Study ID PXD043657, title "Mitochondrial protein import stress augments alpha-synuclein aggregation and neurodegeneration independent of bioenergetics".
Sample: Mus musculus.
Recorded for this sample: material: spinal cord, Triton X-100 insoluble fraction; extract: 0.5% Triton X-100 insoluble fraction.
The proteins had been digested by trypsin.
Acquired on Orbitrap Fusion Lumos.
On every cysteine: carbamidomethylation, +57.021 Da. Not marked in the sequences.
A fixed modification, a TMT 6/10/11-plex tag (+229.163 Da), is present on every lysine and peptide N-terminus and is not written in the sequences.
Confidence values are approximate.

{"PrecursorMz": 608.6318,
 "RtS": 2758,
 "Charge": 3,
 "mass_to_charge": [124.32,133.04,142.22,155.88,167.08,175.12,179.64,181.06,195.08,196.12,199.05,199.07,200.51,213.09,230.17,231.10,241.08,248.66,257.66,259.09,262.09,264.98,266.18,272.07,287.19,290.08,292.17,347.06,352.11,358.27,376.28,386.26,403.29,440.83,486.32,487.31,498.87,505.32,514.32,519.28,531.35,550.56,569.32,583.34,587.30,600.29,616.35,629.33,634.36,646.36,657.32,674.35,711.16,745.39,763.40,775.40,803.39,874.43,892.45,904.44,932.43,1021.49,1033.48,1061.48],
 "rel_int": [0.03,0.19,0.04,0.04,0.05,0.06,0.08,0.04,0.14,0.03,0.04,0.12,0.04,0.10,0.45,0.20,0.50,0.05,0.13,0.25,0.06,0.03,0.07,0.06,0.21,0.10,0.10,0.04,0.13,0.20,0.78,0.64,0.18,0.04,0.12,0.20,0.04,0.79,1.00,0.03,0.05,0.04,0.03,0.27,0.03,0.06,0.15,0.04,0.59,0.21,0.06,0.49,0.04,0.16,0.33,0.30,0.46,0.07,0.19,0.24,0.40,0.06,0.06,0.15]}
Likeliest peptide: GVQCEEEEEEK [confident, 99%]
Formula: C69[13C]8H124N16[15N]2O30S; Calculated mass: 1822.8661 Da; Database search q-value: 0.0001; Protein: Gephyrin (Gphn, Q8BUV3); Position in protein: 209-219
Annotated peaks: 133.04 C(cam) immonium; 230.17 cleaved tag; 231.10 internal EE-28; 241.08 internal EE-18; 259.09 internal EE; 262.09 internal CE-28; 272.07 internal CE-18; 287.19 b1; 290.08 internal CE; 358.27 a2; 376.28 y1; 386.26 b2; 486.32 a3; 487.31 y2-18; 505.32 y2; 514.32 b3; 616.35 y3-18; 634.36 y3; 646.36 a4; 657.32 b4-17; 674.35 b4; 745.39 y4-18; 763.40 y4; 775.40 a5; 803.39 b5; 874.43 y5-18; 892.45 y5; 904.44 a6; 932.43 b6; 1021.49 y6; 1033.48 a7; 1061.48 b7